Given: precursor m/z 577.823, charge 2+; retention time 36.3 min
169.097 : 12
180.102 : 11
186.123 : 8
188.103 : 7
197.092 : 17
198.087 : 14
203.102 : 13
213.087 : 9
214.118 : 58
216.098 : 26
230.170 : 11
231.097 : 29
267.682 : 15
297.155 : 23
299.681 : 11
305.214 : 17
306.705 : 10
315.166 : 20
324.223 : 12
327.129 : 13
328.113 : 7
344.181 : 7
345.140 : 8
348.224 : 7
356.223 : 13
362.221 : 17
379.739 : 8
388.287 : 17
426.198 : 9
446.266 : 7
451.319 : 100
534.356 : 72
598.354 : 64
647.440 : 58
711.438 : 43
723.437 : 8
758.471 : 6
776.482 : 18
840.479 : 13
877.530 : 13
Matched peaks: [(451.319, "y1"), (598.354, "y2"), (711.438, "y3"), (840.479, "y4"), (214.118, "b2"), (315.166, "b3"), (534.356, "y2-CH4SO"), (647.440, "y3-CH4SO"), (776.482, "y4-CH4SO"), (877.530, "y5-CH4SO"), (197.092, "b2-NH3"), (297.155, "b3-H2O"), (426.198, "b4-H2O"), (186.123, "a2"), (188.103, "int NT-CO"), (198.087, "int NT-H2O"), (203.102, "int TE-CO"), (213.087, "int TE-H2O"), (216.098, "int NT"), (231.097, "int TE"), (327.129, "int NTE-H2O"), (344.181, "int TEL"), (345.140, "int NTE"), (305.214, "whole tag")]
Peptide: VNTELM(ox)K(tmtpro) (secure, 99%)
Formula: C43[13C]7H88N10[15N]2O16S | Theoretical neutral mass: 1153.6338 Da | Share of listed intensity explained: 79% | Cleavages seen: 5 of 6 | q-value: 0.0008 | Protein match: Tripeptidyl-peptidase 1 (TPP1, O14773) | Residues: 340-346 | Species: Homo sapiens | Order not shown by the fragments: V1-N2

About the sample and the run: Derived from Homo sapiens. Protein digestion was performed with trypsin. Fragmentation was carried out by HCD, with Orbitrap Exploris 480 as the instrument.